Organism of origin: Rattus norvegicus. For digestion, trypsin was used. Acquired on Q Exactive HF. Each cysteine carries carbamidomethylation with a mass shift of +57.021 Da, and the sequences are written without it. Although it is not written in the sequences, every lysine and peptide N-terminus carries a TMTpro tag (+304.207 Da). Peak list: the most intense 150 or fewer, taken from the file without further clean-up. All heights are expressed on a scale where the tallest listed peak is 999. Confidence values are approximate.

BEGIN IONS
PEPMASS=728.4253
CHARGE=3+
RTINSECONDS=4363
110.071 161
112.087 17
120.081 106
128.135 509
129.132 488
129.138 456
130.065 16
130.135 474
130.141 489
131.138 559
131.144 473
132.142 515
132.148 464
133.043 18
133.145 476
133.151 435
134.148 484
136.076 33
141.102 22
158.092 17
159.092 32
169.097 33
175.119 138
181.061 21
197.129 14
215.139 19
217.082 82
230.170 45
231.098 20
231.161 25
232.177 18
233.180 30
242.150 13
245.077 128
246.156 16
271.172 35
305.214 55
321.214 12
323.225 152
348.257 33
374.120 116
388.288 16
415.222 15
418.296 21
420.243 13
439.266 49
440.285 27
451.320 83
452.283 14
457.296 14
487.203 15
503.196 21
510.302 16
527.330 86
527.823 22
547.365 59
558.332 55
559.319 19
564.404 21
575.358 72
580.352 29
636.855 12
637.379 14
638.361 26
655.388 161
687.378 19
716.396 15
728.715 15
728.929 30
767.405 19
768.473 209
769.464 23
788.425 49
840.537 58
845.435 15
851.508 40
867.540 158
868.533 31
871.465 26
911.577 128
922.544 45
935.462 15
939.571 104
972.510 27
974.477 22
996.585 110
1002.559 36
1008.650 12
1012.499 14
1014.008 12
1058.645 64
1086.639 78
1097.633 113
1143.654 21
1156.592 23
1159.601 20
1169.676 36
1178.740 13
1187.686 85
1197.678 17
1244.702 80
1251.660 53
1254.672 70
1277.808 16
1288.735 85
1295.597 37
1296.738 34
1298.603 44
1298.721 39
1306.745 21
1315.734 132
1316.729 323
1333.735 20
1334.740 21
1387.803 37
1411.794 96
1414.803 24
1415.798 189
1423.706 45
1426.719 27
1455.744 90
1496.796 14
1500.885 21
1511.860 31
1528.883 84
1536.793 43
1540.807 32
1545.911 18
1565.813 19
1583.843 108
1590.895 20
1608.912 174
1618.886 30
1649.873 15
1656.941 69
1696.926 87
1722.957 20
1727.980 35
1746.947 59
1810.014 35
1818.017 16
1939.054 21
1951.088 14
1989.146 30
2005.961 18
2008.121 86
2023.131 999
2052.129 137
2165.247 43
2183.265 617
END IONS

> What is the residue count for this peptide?
17 residues.

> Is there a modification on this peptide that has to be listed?
No, nothing to report.

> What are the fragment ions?
- imm(R-17), 112.087
- imm(F), 120.081
- tag reporter, 128.135
- tag reporter, 129.132
- tag reporter, 129.138
- tag reporter, 130.135
- tag reporter, 130.141
- tag reporter, 131.138
- tag reporter, 131.144
- tag reporter, 132.142
- tag reporter, 132.148
- tag reporter, 133.145
- tag reporter, 133.151
- tag reporter, 134.148
- y1-17, 158.092
- y1, 175.119
- b1^2, 231.161
- tag ion, 305.214
- y4-17, 439.266
- y5-17, 510.302
- y5, 527.330
- a2, 547.365
- b2-17, 558.332
- b2, 575.358
- y6-17, 638.361
- y6, 655.388
- y7, 768.473
- b4, 769.464
- a5, 840.537
- b5-17, 851.508
- y8, 867.540
- b5, 868.533
- a6, 911.577
- b6-17, 922.544
- b6, 939.571
- y9, 996.585
- a7, 1058.645
- b7, 1086.639
- y10, 1097.633
- b8-18, 1169.676
- b8, 1187.686
- y11, 1244.702
- a9, 1288.735
- b9-18, 1298.721
- y12, 1315.734
- b9, 1316.729
- a10, 1387.803
- y13, 1414.803
- b10, 1415.798
- a11, 1500.885
- y14, 1511.860
- b11, 1528.883
- y15-18, 1590.895
- y15, 1608.912
- b12, 1656.941
- y16, 1722.957
- b13, 1727.980
- precursor, 2183.265

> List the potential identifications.
RNPPVAFTEVLQAPAIR
Probability: 0.99
Not ruled out: none close

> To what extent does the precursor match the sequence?
Taking 728.4255 as the calculated m/z, the error equals -0.3 ppm.